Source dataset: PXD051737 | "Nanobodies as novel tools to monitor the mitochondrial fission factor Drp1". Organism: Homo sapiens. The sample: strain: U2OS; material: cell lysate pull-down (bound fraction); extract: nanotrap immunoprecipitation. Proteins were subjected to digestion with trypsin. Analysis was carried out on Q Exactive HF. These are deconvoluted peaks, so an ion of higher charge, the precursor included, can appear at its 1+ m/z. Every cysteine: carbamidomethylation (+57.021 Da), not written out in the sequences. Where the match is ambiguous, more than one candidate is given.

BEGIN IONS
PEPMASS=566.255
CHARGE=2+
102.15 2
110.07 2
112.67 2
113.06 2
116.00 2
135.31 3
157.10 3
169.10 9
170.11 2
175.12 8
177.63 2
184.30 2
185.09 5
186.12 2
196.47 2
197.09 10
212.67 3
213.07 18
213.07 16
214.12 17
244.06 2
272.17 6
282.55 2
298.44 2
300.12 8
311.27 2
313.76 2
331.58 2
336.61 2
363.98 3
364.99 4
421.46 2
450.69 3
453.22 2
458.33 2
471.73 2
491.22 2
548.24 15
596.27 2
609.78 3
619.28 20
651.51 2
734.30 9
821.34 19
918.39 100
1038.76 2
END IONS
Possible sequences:
  VNPSDAGNSDR, almost certain
Modifications: none; Chemical formula: C43H70N16O20; Monoisotopic mass: 1130.4952 Da; Explained intensity: 67%; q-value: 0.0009; From protein: Replication factor C subunit 3 (RFC3, P40938); Position in protein: 95-105; Species: Homo sapiens; Precursor neutral mass: 1130.495 Da; Order not fixed by the main ion series: V1-N2, N8-D10
Interpreted peaks: y1 +R at 175.12; y4 +NSD at 491.22; y5 +G at 548.24; y6 +A at 619.28; y7 +D at 734.30; y8 +S at 821.34; y9 +P at 918.39; b2 +VN at 214.12; y9-H2O^2+ at 450.69; b2-NH3 at 197.09; a2 at 186.12; internal PS-CO at 157.10; internal PS at 185.09; internal PSD at 300.12